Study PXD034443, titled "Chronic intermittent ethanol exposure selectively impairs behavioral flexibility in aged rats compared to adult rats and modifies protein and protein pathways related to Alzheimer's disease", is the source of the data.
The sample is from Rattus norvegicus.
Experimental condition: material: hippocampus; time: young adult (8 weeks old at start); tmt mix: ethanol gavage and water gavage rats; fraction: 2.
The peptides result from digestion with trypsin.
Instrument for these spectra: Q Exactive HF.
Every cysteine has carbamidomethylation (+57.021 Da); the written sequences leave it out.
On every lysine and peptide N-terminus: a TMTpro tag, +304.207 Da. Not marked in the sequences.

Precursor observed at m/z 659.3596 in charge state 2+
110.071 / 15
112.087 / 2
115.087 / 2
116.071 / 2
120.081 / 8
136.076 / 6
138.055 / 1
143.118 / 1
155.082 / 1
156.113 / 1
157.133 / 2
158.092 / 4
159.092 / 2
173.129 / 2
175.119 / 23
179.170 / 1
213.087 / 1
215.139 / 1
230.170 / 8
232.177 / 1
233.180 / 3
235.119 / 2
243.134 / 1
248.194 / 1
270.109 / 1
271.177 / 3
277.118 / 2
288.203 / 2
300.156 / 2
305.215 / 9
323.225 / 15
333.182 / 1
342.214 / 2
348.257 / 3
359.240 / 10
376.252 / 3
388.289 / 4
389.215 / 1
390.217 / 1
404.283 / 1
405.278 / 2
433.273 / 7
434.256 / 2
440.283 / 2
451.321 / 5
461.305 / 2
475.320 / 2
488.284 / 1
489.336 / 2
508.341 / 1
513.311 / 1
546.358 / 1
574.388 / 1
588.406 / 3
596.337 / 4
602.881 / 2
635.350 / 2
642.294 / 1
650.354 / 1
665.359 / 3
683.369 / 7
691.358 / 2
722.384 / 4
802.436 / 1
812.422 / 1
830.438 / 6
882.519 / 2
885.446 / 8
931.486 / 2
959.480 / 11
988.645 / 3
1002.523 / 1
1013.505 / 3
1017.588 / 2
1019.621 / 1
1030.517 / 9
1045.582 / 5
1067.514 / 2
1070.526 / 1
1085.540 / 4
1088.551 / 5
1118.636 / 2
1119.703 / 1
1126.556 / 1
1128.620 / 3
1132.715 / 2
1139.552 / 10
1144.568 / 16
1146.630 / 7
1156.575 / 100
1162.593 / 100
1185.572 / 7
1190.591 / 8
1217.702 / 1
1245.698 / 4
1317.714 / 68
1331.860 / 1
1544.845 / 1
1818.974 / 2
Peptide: QYSFEALR
Assignment confidence: firm
Next best: none
Elemental formula: C54[13C]7H93N13[15N]2O17 | Share of listed intensity explained: 33% | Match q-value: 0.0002 | Protein: RCG37902 (Lrrc8b, A6K5Q4) | Protein positions: 344-351 | Organism: Rattus norvegicus | Stretches of unproven order: none
Fragment assignments: [(175.119, "y1"), (288.203, "y2"), (359.240, "y3"), (488.284, "y4"), (635.350, "y5"), (722.384, "y6"), (885.446, "y7"), (433.273, "b1"), (596.337, "b2"), (683.369, "b3"), (830.438, "b4"), (959.480, "b5"), (1030.517, "b6"), (158.092, "y1-17"), (271.177, "y2-17"), (342.214, "y3-17"), (665.359, "b3-18"), (812.422, "b4-18"), (405.278, "a1"), (931.486, "a5"), (1002.523, "a6"), (650.354, "precursor-18^2+"), (1317.714, "precursor"), (112.087, "immonium R-17"), (120.081, "immonium F"), (136.076, "immonium Y"), (305.215, "cleaved tag")]